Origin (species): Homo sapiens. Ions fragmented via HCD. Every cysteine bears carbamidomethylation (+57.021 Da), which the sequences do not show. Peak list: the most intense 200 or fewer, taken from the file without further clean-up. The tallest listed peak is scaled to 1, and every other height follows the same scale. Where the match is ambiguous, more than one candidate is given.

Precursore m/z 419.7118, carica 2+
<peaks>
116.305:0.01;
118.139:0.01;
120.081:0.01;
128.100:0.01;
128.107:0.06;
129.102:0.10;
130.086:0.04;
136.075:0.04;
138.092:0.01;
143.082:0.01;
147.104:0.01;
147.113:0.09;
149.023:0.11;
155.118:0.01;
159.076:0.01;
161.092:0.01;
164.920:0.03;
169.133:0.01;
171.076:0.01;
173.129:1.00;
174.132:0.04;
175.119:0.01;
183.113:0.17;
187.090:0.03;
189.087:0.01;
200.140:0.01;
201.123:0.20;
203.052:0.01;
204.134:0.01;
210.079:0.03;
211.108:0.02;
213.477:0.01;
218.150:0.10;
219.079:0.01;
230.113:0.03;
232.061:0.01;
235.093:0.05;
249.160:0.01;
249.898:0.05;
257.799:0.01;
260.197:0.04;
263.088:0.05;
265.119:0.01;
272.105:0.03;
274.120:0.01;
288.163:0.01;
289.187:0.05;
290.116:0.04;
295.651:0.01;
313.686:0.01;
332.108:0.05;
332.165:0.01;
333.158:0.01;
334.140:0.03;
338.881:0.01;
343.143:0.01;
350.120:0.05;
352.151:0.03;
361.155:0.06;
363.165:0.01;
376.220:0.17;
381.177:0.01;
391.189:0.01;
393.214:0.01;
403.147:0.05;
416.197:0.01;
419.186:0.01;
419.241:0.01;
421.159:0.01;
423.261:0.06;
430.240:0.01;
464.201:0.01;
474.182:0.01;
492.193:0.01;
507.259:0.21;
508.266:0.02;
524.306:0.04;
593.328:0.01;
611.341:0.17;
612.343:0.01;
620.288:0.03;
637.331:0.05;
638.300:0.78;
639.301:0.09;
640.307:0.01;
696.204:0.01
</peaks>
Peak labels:
- y1-H2O, 129.102
- y1-NH3, 130.086
- AA internal, 143.082
- y1, 147.113
- SA internal, 159.076
- a2, 173.129
- a2 M+1, 174.132
- b2-H2O, 183.113
- y2-H2O, 200.140
- b2, 201.123
- y2, 218.150
- MS internal, 219.079
- SAA internal, 230.113
- MM-CO internal, 235.093
- MM internal, 263.088
- MSA-H2O internal, 272.105
- y3, 289.187
- MSA internal, 290.116
- MMS-H2O internal, 332.108
- b3, 332.165
- MMS internal, 350.120
- MSAA internal, 361.155
- y4, 376.220
- MMSA internal, 421.159
- y5, 507.259
- y5 M+1, 508.266
- y6-H2O, 620.288
- y6, 638.300
- y6 M+1, 639.301
- y6 M+2, 640.307
Best candidate: SIMMSAAK
Estimated confidence: near certain, 99%
Modified residues: none | Chemical formula: C34H63N9O11S2 | Theoretical neutral mass: 837.4088 Da | From protein: Ornithine transcarbamylase, mitochondrial (OTC, P00480) | Protein positions: 203-210 | Neutral mass: 837.409 Da | Residues the ladder does not order: S1-I2